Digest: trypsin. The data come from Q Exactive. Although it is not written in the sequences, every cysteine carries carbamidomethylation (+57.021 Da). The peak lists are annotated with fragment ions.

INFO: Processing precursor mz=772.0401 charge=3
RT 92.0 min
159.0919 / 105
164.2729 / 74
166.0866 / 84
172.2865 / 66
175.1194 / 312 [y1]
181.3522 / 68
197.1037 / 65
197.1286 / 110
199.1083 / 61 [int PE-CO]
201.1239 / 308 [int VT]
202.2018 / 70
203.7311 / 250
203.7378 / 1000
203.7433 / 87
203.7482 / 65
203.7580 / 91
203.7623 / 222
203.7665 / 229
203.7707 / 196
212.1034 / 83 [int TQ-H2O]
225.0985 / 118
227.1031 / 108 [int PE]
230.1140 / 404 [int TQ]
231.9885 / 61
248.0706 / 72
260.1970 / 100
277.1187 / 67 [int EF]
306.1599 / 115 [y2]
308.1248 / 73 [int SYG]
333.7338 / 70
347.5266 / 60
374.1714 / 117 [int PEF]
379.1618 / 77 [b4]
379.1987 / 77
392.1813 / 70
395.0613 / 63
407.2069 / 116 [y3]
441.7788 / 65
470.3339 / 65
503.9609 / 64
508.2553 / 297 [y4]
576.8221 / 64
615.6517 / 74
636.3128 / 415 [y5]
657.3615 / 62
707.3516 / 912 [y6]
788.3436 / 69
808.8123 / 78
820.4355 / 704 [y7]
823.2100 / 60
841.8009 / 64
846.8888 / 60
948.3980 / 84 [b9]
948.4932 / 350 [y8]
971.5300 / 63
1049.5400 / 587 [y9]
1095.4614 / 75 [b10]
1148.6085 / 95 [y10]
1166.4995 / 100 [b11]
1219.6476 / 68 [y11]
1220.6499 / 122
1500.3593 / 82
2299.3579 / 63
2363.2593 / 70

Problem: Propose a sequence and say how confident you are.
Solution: ASYGVEDPEFAVTQLAQTTMR - 0.99

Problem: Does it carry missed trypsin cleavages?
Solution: It has none.

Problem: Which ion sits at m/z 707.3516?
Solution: The ion observed at m/z 707.3516 is y6. It represents the last 6 residues (AQTTMR), charge 1+.